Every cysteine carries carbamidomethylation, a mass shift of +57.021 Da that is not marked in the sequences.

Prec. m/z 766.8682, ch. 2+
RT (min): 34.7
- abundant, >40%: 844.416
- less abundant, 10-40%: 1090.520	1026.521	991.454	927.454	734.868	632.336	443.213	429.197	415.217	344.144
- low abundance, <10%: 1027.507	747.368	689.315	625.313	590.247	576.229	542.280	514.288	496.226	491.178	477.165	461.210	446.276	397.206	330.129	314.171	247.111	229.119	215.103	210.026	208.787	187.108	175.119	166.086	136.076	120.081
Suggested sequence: IDDVVM(+15.99)PDGETAVR
Assignment confidence: confident
Theoretical neutral mass: 1531.7188 Da; Intensity explained: 89%; Backbone bonds with an ion: 9 of 13; Protein: ADP-ribose pyrophosphatase (RAM_30835, A0A9R0P1N6); Location: 27-40; Protein's organism: Amycolatopsis mediterranei; Observed mass: 1531.722 Da
Assignments: 175.119 y1 +R, 446.276 y4 +TAV, 632.336 y6 +GE, 747.368 y7 +D, 844.416 y8 +P, 991.454 y9 +M(+15.99), 496.226 y9(2+), 1090.520 y10 +V, 229.119 b2 +ID, 344.144 b3 +D, 443.213 b4 +V, 542.280 b5 +V, 689.315 b6 +M(+15.99), 927.454 y9-64, 1026.521 y10-64, 415.217 a4, 514.288 a5, 734.868 p-64(2+), 187.108 internal DV-28, 215.103 internal DV, 247.111 internal VM(+15.99), 314.171 internal DVV, 330.129 internal DDV, 429.197 internal DDVV

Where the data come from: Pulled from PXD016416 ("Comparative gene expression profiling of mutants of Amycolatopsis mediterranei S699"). Sample origin: Amycolatopsis mediterranei S699. The sample: material: cells. The protease here was trypsin. These spectra were measured on Q Exactive.